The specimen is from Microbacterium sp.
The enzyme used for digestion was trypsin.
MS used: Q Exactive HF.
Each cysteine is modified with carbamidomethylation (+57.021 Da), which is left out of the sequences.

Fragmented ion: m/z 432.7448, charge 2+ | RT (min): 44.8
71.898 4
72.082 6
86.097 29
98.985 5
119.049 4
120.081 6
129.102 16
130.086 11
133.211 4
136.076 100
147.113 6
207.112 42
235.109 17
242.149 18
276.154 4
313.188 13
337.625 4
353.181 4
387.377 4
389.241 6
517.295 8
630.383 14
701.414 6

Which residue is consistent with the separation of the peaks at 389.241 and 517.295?
Gap: 128.054 | Match: glutamine (Q) | Residue mass: 128.059

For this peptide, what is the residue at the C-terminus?
K, lysine.

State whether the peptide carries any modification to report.
No reportable modification.

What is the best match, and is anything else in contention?
* YAIQIEK	confident, 98%

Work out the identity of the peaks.
| m/z | ion |
|---|---|
| 136.076 | immonium Y |
| 207.112 | a2 |
| 86.097 | immonium L/I |
| 242.149 | IQ internal |
| 235.109 | b2 |
| 129.102 | y1-H2O |
| 630.383 | y5 |
| 313.188 | AIQ internal |
| 130.086 | y1-NH3 |
| 517.295 | y4 |
| 701.414 | y6 |
| 389.241 | y3 |
| 147.113 | y1 |
| 276.154 | y2 |

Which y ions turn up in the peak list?
y1, y2, y3, y4, y5 and y6.

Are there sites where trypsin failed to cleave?
No missed sites.

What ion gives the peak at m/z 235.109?
m/z 235.109 is due to b2, that is, the first 2 residues (YA), charge 1+.